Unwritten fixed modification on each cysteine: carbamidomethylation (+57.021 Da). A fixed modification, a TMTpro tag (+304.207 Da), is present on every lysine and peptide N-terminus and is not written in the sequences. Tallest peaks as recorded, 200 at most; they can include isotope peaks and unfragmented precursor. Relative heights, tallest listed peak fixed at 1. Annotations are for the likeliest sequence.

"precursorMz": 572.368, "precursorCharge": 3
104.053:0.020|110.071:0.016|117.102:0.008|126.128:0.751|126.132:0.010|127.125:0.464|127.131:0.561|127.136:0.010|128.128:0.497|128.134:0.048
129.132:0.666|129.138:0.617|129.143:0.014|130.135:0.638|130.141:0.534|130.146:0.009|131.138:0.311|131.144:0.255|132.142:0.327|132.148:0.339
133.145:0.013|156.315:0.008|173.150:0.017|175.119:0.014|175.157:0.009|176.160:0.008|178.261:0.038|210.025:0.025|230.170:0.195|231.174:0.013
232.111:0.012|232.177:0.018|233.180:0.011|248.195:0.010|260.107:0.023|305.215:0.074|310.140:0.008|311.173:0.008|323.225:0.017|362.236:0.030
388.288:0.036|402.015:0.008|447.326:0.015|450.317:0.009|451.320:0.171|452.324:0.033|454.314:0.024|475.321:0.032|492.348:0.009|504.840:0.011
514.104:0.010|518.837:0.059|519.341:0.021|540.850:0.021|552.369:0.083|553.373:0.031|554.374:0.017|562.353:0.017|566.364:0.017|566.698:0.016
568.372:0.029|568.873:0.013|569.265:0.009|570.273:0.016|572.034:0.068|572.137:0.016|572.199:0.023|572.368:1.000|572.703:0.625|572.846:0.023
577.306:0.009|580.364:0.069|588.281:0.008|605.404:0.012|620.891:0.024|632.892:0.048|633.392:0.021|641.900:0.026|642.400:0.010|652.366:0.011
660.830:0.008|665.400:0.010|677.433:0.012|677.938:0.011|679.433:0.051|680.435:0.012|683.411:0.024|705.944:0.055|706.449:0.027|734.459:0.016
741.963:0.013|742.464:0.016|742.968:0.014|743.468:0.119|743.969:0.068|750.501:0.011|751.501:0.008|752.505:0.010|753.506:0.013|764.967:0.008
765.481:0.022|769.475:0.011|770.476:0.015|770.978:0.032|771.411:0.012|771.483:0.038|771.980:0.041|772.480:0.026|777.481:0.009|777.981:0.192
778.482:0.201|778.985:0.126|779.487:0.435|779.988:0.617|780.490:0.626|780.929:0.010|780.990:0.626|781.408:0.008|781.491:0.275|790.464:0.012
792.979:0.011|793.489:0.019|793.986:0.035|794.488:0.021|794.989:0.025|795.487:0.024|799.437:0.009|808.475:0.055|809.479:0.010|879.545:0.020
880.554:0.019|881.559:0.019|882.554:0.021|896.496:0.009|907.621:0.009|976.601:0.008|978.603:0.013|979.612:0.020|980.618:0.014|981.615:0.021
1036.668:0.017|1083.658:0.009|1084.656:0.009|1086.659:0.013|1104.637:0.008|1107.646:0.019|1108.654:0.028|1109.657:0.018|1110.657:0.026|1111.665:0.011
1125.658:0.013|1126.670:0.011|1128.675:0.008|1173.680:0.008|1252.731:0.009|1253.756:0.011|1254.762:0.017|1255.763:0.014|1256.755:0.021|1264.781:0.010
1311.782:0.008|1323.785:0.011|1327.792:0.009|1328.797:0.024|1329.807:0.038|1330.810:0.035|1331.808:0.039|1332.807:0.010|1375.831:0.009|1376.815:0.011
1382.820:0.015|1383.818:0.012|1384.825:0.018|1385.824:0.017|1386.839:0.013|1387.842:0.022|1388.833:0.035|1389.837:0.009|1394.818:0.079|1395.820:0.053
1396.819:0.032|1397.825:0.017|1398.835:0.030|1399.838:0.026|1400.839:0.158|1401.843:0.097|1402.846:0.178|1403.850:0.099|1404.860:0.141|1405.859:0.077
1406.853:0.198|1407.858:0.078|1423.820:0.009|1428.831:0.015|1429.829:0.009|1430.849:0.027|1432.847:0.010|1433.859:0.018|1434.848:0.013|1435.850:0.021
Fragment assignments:
451.320 → y1 +K
580.364 → y2 +E
679.433 → y3 +V
808.475 → y4 +E
620.891 → y5²⁺ +K
677.433 → y6²⁺ +L
362.236 → b1 +G
475.321 → b2 +L
907.621 → b3 +K
454.314 → b3²⁺
1036.668 → b4 +E
518.837 → b4²⁺
568.372 → b5²⁺ +V
1264.781 → b6 +E
632.892 → b6²⁺
562.353 → y2-H2O
790.464 → y4-H2O
447.326 → a2
566.364 → parent-H2O³⁺
572.368 → parent³⁺
305.215 → cleaved tag
126.128 → reporter ion
126.132 → reporter ion
127.125 → reporter ion
127.131 → reporter ion
127.136 → reporter ion
128.128 → reporter ion
128.134 → reporter ion
129.132 → reporter ion
129.138 → reporter ion
129.143 → reporter ion
130.135 → reporter ion
130.141 → reporter ion
130.146 → reporter ion
131.138 → reporter ion
131.144 → reporter ion
132.142 → reporter ion
132.148 → reporter ion
133.145 → reporter ion
452.324 → y1 M+1
519.341 → b4²⁺ M+1
566.698 → parent-H2O³⁺ M+1
568.873 → b5²⁺ M+1
572.703 → parent³⁺ M+1
633.392 → b6²⁺ M+1
677.938 → y6²⁺ M+1
680.435 → y3 M+1
809.479 → y4 M+1
Peptide call: GLKEVEK
Match confidence: probable, 90%
Lower-ranked matches: none in contention
Elemental formula: C59[13C]21H138N12[15N]6O21 | Intensity explained: 55% | Organism: Mus musculus | Residues whose order the peaks leave open: none

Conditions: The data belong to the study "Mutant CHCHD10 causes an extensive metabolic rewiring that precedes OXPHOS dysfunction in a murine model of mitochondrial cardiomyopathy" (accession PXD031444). The analysed material came from Mus musculus. Sample details: material: heart. Proteolysis: trypsin. The measurements used Orbitrap Fusion Lumos as the mass spectrometer and HCD for fragmentation.